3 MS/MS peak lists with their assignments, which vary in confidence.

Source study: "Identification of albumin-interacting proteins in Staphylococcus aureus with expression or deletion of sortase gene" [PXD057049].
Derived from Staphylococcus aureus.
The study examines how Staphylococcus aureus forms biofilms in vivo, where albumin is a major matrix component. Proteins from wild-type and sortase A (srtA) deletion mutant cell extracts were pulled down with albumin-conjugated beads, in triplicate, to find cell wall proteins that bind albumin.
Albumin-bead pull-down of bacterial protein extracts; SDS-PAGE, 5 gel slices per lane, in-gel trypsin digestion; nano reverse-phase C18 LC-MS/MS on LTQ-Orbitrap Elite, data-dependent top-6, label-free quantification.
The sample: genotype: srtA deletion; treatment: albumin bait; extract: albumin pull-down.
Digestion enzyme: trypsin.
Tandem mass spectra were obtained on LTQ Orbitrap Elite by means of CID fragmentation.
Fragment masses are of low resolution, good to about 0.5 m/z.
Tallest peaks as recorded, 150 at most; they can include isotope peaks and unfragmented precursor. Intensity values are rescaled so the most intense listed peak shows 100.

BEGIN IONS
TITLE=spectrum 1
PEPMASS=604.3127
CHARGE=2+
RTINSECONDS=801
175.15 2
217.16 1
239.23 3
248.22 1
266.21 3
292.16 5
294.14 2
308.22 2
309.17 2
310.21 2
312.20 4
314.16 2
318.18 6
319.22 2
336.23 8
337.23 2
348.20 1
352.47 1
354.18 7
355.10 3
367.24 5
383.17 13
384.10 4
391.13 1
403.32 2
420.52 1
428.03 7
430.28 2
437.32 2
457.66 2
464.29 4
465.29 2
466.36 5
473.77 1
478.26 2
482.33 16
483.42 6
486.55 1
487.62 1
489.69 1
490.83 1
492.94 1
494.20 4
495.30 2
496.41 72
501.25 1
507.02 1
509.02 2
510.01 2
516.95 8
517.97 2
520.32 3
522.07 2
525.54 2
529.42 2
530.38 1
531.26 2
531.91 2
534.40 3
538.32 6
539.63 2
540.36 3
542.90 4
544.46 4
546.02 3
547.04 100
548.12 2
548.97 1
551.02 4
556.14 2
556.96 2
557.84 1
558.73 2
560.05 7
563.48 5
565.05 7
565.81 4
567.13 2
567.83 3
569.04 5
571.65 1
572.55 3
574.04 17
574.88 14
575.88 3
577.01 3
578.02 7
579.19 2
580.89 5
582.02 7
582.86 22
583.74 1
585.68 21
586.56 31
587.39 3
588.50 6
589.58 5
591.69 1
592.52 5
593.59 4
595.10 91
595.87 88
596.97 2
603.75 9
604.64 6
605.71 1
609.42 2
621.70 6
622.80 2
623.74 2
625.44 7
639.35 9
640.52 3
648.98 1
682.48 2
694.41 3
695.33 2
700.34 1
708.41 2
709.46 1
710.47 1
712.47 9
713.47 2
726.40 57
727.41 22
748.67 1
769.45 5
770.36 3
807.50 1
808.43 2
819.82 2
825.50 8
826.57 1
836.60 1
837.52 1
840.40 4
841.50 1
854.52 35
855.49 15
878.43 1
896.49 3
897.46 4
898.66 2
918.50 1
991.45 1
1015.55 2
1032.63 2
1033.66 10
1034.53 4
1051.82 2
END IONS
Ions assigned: no assignments
Rank 1: unidentified

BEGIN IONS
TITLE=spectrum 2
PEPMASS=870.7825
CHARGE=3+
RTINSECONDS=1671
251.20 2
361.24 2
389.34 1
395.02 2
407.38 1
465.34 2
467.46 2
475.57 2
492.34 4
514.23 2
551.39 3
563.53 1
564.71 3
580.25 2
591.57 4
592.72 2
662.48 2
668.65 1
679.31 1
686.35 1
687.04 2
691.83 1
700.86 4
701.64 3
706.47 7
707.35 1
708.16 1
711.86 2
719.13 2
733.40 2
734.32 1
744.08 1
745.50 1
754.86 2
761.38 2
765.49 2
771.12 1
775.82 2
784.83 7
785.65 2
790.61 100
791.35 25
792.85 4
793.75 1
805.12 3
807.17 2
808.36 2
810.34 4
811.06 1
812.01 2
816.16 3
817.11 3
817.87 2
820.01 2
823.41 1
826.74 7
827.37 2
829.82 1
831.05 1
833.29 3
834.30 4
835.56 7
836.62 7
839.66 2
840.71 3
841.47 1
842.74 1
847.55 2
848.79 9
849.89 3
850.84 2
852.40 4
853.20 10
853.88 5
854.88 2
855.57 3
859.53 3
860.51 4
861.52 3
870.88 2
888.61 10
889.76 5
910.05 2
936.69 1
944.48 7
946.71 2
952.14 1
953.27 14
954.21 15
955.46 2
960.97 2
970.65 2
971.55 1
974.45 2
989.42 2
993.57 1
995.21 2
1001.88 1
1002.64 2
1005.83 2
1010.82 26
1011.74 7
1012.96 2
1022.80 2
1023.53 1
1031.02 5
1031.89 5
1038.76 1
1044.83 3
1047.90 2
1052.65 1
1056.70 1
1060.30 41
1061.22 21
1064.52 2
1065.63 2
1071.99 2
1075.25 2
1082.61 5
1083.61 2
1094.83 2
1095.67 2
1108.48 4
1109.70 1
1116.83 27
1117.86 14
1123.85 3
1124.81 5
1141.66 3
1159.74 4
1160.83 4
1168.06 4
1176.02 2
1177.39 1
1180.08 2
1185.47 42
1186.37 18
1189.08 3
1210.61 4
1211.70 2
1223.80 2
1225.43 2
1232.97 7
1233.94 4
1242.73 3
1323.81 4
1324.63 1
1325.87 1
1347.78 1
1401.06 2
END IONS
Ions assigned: no assignments
Rank 1: no confident match

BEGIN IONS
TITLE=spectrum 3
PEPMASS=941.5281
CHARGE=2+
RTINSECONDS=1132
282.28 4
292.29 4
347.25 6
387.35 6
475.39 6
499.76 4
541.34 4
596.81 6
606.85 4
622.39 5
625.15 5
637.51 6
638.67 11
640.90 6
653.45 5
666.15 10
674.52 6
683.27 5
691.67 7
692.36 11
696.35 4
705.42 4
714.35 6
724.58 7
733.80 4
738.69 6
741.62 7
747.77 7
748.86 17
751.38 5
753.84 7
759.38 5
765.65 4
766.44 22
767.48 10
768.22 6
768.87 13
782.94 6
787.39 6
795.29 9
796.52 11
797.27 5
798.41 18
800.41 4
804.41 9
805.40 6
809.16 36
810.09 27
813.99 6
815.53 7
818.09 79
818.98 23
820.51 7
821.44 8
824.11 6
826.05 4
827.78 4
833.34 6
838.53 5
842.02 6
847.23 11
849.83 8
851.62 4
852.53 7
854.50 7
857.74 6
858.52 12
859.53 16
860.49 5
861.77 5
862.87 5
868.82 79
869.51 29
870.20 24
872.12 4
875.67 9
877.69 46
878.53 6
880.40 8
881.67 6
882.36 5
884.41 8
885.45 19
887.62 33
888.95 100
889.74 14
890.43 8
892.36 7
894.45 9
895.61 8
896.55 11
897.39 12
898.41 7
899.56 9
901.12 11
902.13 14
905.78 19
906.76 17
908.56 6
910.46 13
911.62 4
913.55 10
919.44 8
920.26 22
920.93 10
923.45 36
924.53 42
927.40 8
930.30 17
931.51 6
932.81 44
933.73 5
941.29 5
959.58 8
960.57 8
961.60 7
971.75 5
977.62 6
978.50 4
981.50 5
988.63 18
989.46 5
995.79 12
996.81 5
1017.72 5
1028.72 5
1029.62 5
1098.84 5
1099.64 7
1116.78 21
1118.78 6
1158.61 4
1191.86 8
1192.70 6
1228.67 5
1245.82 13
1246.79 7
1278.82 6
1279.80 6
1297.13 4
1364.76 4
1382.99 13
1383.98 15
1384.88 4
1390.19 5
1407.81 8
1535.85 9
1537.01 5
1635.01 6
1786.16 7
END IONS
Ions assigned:
| m/z | ion |
|---|---|
| 347.25 | y3 |
| 475.39 | y4 |
| 887.62 | y8 |
| 988.63 | y9 |
| 1116.78 | y10 |
| 1245.82 | y11 |
| 1382.99 | y12 |
| 798.41 | y14²⁺ |
| 387.35 | b3 |
| 637.51 | b5 |
| 766.44 | b6 |
| 894.45 | b7 |
| 995.79 | b8 |
| 1191.86 | b10 |
| 1278.82 | b11 |
| 1407.81 | b12 |
| 1535.85 | b13 |
| 1635.01 | b14 |
| 818.09 | b14²⁺ |
| 868.82 | b15²⁺ |
| 674.52 | y6-NH3 |
| 869.51 | y8-H2O |
| 1364.76 | y12-H2O |
| 877.69 | b7-NH3 |
| 977.62 | b8-H2O |
| 809.16 | b14-H2O²⁺ |
| 932.81 | parent-H2O²⁺ |
| 767.48 | b6 M+1 |
| 878.53 | b7-NH3 M+1 |
| 989.46 | y9 M+1 |
| 996.81 | b8 M+1 |
| 1192.70 | b10 M+1 |
| 1246.79 | y11 M+1 |
| 1279.80 | b11 M+1 |
| 1537.01 | b13 M+1 |
Rank 1: LC(+71.04)VLHEKTPVSEKVTK [70%]